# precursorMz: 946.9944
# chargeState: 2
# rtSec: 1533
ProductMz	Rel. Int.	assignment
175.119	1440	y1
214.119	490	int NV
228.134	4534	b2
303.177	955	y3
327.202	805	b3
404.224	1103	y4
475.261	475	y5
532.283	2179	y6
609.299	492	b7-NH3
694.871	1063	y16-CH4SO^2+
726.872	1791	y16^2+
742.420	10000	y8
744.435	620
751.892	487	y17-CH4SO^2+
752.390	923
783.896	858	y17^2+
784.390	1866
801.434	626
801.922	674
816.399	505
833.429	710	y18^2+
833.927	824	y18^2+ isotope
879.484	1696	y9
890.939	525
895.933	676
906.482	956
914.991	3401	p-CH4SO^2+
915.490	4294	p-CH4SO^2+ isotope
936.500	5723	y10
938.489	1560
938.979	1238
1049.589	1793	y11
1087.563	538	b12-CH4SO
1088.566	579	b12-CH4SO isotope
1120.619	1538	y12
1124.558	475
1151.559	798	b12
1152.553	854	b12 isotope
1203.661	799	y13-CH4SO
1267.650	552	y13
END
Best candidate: INVNGGAM(+15.99)AIGHPLGATGAR
Confidence: very high, 99%
Other contenders: n/a
PTMs: oxidation on M8; Mass error: +2.9 ppm; Explained intensity: 83%; Backbone bonds with an ion: 14 of 19; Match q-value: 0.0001

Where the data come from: Sample from Arabidopsis thaliana. Recorded for this sample: material: anthers; time: flower stage 12-15; genotype: wild type; extract: anti-FLAG immunoprecipitation. The peptides result from digestion with trypsin. The mass spectrometer used was LTQ, with HCD as the fragmentation method.